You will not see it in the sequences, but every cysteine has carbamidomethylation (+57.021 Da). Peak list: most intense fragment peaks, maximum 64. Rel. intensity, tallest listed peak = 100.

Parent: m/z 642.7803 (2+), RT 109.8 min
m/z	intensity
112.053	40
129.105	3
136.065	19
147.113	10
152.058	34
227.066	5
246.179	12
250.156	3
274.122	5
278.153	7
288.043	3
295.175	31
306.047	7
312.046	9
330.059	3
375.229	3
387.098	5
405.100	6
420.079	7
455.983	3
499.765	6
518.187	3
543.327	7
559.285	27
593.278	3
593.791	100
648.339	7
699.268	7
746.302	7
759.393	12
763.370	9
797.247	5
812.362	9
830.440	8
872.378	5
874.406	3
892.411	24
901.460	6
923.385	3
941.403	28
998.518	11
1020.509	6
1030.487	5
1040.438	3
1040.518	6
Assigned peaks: y1 = 147.11 | y2 = 246.18 | y3 = 375.23 | y5 = 648.34 | y6 = 763.37 | y7 = 892.41 | y8 = 1020.51 | y9 2+ = 559.29 | b6 = 797.25 | y7-H2O = 874.41 | b3-H3PO4 = 295.18 | b6-H3PO4 = 699.27 | b7-H3PO4 = 812.36 | b8-H3PO4 = 941.40 | parent-H3PO4 2+ = 593.79 | internal CL = 274.12
Best candidate: S[+79.9663]PKEDCLEVK (0.99)
Mods: phosphorylation on S1
Theoretical neutral mass: 1283.5469 Da
Precursor mass error: -0.6 ppm
Observed mass: 1283.546 Da
Order not shown by the fragments: none

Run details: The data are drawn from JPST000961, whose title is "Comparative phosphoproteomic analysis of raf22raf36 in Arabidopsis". The sample comes from Arabidopsis thaliana. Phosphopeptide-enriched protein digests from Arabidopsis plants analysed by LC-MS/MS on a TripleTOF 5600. Digestion was done with trypsin. Data were collected on TripleTOF 5600.